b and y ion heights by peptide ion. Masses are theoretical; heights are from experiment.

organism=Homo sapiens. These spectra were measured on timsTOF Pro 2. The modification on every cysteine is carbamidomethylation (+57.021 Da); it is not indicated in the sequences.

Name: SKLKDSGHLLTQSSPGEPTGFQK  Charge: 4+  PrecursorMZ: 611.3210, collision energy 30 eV
[698.383,100] <b13++>
[654.867,98] <b12++>
[590.838,92] <b11++>
[540.314,87] <b10++>
[677.362,87] <y6>
[818.936,87] <b16++>
[480.743,86] <y9++>
[741.899,82] <b14++>
[483.772,81] <b9++>
[339.184,72] <y6++>
[960.479,72] <y9>
[1079.621,64] <b10>
[580.309,59] <y5>
[806.404,56] <y7>
[479.261,53] <y4>
[883.458,53] <b17++>
[863.426,10] <y8>

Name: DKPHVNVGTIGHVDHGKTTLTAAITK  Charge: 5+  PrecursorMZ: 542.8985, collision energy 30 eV
[474.749,100] <b9++>
[604.366,97] <y6>
[248.160,97] <y2>
[621.364,87] <y12++>
[932.518,73] <y18++>
[825.452,73] <y16++>
[478.241,72] <b4>
[577.309,67] <b5>
[395.714,64] <b7++>
[881.994,64] <y17++>
[559.801,60] <b11++>
[244.129,58] <b2>
[717.451,58] <y7>
[677.865,55] <b13++>
[818.498,55] <y8>
[1175.617,54] <b23++>
[346.180,51] <b6++>
[790.421,50] <b7>
[847.442,49] <b8>
[946.990,49] <b18++>
[961.029,44] <y19++>
[432.282,44] <y4>
[361.245,43] <y3>
[728.412,42] <y14++>
[341.182,41] <b3>
[691.352,35] <b6>
[919.546,32] <y9>
[1104.662,28] <y11>
[503.319,26] <y5>
[424.225,25] <b8++>
[735.378,25] <b14++>
[1118.595,25] <b11>
[948.490,22] <b9>
[832.419,21] <b16++>
[896.466,16] <b17++>
[1469.750,7] <b14>

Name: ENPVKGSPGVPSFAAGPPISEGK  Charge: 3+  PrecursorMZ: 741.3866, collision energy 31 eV
[990.033,100] <y21++>
[629.327,93] <y13++>
[684.351,72] <b14++>
[1296.658,70] <b13>
[575.299,68] <b12++>
[748.381,55] <b16++>
[630.346,51] <y6>
[1149.590,51] <b12>
[727.398,50] <y7>
[1073.563,44] <y11>
[866.437,43] <b9>
[784.420,42] <y8>
[965.505,29] <b10>
[855.457,22] <y9>
[568.309,20] <b5>
[712.362,9] <b7>

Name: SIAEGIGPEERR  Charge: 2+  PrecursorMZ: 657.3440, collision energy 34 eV
[460.263,100] <y3>
[686.358,77] <y5>
[331.220,65] <y2>
[743.379,60] <y6>
[1113.565,56] <y10>
[458.225,55] <b5>
[571.309,54] <b6>
[983.468,44] <b10>
[913.485,41] <y8>
[856.464,37] <y7>

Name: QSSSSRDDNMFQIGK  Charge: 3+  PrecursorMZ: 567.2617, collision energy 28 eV
[655.812,100] <y11++>
[612.296,61] <y10++>
[592.345,58] <y5>
[786.360,58] <y14++>
[742.844,47] <y13++>
[204.134,45] <y2>
[748.322,43] <b7>
[317.218,38] <y3>
[445.277,38] <y4>
[777.336,33] <b14++>
[723.386,31] <y6>
[952.456,24] <y8>
[419.218,22] <y7++>
[837.429,22] <y7>
[977.392,21] <b9>
[699.328,18] <y12++>
[863.349,12] <b8>

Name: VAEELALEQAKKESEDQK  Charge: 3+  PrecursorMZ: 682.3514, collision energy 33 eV
[973.489,100] <y17++>
[808.928,95] <y14++>
[752.386,91] <y13++>
[937.971,88] <y16++>
[595.804,86] <y10++>
[390.198,66] <y3>
[660.326,62] <y11++>
[716.868,62] <y12++>
[519.241,59] <y4>
[531.775,57] <y9++>
[873.449,51] <y15++>
[542.282,48] <b5>
[863.411,45] <y7>
[1319.644,32] <y11>
[300.155,31] <b3>
[613.319,31] <b6>
[429.198,29] <b4>
[1062.543,28] <y9>
[735.316,27] <y6>
[606.273,25] <y5>
[991.505,14] <y8>
[1190.601,14] <y10>
[1503.765,14] <y13>

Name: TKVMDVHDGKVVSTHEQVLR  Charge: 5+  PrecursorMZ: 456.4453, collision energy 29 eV
[781.432,100] <y6>
[644.373,80] <y5>
[515.330,71] <y4>
[534.793,41] <y9++>
[387.271,40] <y3>
[676.886,34] <y12++>
[485.259,34] <y8++>
[391.219,33] <y6++>
[648.375,31] <y11++>
[1068.580,30] <y9>
[441.743,26] <y7++>
[584.328,26] <y10++>
[802.929,26] <y14++>
[674.354,25] <b6>
[288.203,23] <y2>
[969.511,23] <y8>
[882.479,22] <y7>
[983.461,22] <b9>
[1167.648,20] <y10>
[926.440,19] <b8>
[556.282,18] <b10++>
[882.441,17] <b16++>
[230.150,13] <b2>
[575.286,11] <b5>
[1352.765,8] <y12>
[655.350,5] <b12++>

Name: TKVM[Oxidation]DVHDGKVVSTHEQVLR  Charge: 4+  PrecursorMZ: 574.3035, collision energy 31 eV
[515.330,100] <y4>
[969.511,80] <y8>
[391.219,76] <y6++>
[852.463,64] <y15++>
[1068.580,59] <y9>
[690.349,55] <b6>
[485.259,50] <y8++>
[882.479,48] <y7>
[534.793,48] <y9++>
[500.232,46] <b9++>
[591.281,46] <b5>
[584.328,42] <y10++>
[909.977,41] <y16++>
[890.438,40] <b16++>
[613.814,39] <b11++>
[781.432,39] <y6>
[476.254,38] <b4>
[676.886,36] <y12++>
[230.150,35] <b2>
[644.373,34] <y5>
[802.929,32] <y14++>
[734.399,30] <y13++>
[1167.648,29] <y10>
[1352.765,26] <y12>
[999.456,23] <b9>
[387.271,21] <y3>
[827.408,14] <b7>
[329.218,7] <b3>
[1467.791,6] <y13>
[441.743,5] <y7++>
[942.435,5] <b8>

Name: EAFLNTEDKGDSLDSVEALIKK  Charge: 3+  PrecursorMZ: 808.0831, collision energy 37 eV
[1111.581,100] <y20++>
[601.853,98] <y11++>
[701.456,94] <y6>
[751.925,88] <y14++>
[388.292,78] <y3>
[461.239,77] <b4>
[800.524,77] <y7>
[924.483,76] <y17++>
[981.505,74] <y18++>
[348.155,72] <b3>
[1374.747,71] <y13>
[275.208,70] <y2>
[501.795,69] <y9++>
[1138.568,69] <b21++>
[1038.047,54] <y19++>
[809.438,52] <y15++>
[1002.583,52] <y9>
[572.413,50] <y5>
[1147.100,45] <y21++>
[887.556,36] <y8>
[1220.543,29] <b11>
[444.282,24] <y8++>
[873.960,23] <y16++>
[1115.667,22] <y10>
[1105.516,18] <b10>

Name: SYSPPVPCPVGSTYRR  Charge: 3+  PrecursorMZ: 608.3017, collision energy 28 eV
[743.385,100] <y13++>
[596.798,76] <y10++>
[694.859,54] <y12++>
[468.257,49] <y8++>
[251.103,42] <b2>
[786.901,36] <y14++>
[646.332,35] <y11++>
[548.272,31] <y9++>
[435.187,31] <b4>
[370.196,26] <y6++>
[935.506,25] <y8>
[1192.589,11] <y10>
[338.135,8] <b3>